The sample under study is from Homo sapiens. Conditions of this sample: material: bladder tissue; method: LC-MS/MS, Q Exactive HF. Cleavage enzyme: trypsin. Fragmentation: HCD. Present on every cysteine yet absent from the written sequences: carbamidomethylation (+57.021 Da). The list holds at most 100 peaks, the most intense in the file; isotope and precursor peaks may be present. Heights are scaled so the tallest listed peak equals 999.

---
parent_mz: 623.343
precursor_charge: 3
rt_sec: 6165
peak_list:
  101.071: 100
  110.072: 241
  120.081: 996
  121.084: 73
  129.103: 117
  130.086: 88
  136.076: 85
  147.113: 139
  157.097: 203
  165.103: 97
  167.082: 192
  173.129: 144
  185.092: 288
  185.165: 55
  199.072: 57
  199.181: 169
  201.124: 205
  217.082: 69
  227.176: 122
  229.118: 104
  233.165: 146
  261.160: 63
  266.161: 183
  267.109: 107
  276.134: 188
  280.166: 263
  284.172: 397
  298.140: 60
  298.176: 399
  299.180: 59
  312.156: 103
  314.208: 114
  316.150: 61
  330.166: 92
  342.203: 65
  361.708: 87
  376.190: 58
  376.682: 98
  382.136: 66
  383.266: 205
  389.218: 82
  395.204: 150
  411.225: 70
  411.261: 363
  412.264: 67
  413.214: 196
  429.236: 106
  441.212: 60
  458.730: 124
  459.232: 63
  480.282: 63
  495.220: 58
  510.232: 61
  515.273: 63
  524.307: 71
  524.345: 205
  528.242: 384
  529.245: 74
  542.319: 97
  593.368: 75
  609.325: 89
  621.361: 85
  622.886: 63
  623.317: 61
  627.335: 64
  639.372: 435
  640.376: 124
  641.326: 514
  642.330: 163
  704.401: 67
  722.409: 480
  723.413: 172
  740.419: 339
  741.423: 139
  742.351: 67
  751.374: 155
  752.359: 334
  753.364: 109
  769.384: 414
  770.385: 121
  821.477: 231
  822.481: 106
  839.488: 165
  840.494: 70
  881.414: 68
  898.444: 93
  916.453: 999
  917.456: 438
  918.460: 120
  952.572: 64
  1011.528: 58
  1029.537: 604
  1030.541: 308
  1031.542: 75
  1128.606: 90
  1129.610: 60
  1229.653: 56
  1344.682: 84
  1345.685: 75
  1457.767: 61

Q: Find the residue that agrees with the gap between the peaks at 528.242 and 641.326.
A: The difference is 113.084, which corresponds to leucine or isoleucine (L/I), residue mass 113.084.

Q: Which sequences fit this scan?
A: PSLILDTVLFQIDEHK (99%)

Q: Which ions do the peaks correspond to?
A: 101.071 is Imm-Q, 110.072 is Imm-H, 120.081 is Imm-F, 121.084 is Imm-F M+1, 129.103 is y1-H2O+, 130.086 is y1-NH3+, 147.113 is y1+, 157.097 is a2+, 167.082 is b2-H2O+, 173.129 is internal-SL-CO, 185.092 is b2+, 199.072 is internal-DT-H2O, 199.181 is internal-LI-CO, 201.124 is internal-SL, 217.082 is internal-DT, 227.176 is internal-LI, 229.118 is internal-LD, 233.165 is internal-LF-CO, 261.160 is internal-LF, 266.161 is y2-H2O+, 267.109 is internal-EH, 276.134 is internal-FQ, 280.166 is b3-H2O+, 284.172 is y2+, 298.140 is internal-DTV-H2O, 298.176 is b3+, 299.180 is b3+ M+1, 312.156 is internal-LDT-H2O, 314.208 is internal-SLI, 316.150 is internal-DTV, 330.166 is internal-LDT, 342.203 is internal-ILD, 376.190 is y6-H2O++, 376.682 is y6-NH3++, 382.136 is internal-DEH, 383.266 is a4+, 389.218 is internal-LFQ, 395.204 is y3-H2O+, 411.261 is b4+, 412.264 is b4+ M+1, 413.214 is y3+, 429.236 is internal-LDTV, 458.730 is y7++, 459.232 is y7++ M+1, 495.220 is internal-IDEH, 510.232 is y4-H2O+, 515.273 is y8++, 524.345 is b5+, 528.242 is y4+, 529.245 is y4+ M+1, 621.361 is b6-H2O+, 639.372 is b6+, 640.376 is b6+ M+1, 641.326 is y5+, 642.330 is y5+ M+1, 722.409 is b7-H2O+, 723.413 is b7-H2O+ M+1, 740.419 is b7+, 741.423 is b7+ M+1, 751.374 is y6-H2O+, 752.359 is y6-NH3+, 753.364 is y6-NH3+ M+1, 769.384 is y6+, 770.385 is y6+ M+1, 821.477 is b8-H2O+, 822.481 is b8-H2O+ M+1, 839.488 is b8+, 840.494 is b8+ M+1, 898.444 is y7-H2O+, 916.453 is y7+, 917.456 is y7+ M+1, 918.460 is y7+ M+2, 952.572 is b9+, 1011.528 is y8-H2O+, 1029.537 is y8+, 1030.541 is y8+ M+1, 1031.542 is y8+ M+2, 1128.606 is y9+, 1129.610 is y9+ M+1, 1229.653 is y10+, 1344.682 is y11+, 1345.685 is y11+ M+1, 1457.767 is y12+

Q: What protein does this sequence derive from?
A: Dystonin (DST, Q03001), residues 6624 to 6639.